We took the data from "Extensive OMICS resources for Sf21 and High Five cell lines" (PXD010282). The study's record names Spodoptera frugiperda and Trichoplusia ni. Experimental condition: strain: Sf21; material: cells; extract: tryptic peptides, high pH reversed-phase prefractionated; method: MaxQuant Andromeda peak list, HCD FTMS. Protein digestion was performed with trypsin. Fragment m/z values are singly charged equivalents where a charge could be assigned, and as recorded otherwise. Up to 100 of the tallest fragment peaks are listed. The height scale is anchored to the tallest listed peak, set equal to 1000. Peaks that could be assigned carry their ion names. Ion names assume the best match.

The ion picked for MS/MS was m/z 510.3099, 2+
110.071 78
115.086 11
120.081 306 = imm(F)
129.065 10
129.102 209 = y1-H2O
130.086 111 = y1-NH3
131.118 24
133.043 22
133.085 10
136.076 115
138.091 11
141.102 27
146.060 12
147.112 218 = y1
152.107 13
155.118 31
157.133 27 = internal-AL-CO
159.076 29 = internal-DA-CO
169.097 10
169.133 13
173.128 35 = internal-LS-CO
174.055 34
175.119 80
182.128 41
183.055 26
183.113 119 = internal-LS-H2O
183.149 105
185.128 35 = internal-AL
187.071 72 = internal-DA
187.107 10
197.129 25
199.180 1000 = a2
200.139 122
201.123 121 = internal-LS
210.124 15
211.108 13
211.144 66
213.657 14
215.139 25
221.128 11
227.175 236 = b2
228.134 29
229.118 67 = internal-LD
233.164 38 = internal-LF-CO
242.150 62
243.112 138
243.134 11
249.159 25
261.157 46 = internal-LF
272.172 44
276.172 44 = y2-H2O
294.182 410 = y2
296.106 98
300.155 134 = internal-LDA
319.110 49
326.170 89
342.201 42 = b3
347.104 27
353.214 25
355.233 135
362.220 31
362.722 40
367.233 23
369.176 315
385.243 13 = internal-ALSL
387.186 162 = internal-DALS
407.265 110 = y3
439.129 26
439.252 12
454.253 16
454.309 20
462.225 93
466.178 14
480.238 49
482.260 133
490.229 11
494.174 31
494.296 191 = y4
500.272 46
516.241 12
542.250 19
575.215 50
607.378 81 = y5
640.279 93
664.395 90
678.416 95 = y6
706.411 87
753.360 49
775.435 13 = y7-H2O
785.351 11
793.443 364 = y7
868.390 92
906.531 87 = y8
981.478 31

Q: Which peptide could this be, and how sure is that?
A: LLDALSLFK
P(correct): 0.99
Competing matches: none

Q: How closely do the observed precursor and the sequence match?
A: The m/z should be 510.3104 in theory, so the error is -1.0 ppm.

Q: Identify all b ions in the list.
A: b2 and b3.

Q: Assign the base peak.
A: mz=199.180; ion=a2; description=the first 2 residues (LL), charge 1+, minus CO